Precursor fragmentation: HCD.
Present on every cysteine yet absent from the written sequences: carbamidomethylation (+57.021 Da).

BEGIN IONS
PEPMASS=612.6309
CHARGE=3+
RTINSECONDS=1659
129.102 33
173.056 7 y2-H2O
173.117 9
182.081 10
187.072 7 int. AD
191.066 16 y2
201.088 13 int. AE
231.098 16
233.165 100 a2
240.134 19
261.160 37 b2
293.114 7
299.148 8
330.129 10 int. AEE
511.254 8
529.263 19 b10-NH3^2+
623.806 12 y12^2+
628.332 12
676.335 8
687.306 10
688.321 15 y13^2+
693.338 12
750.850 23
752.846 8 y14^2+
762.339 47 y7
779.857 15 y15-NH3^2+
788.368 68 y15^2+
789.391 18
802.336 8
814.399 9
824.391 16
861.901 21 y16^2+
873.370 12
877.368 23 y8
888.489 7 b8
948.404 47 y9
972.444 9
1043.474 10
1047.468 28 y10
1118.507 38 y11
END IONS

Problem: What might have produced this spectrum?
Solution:
  LFAEEKAVADTRDQADG, probability 99%

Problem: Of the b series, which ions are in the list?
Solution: b2 and b8.

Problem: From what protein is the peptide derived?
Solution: Polymeric immunoglobulin receptor (PIGR, P01833), residues 604 to 620.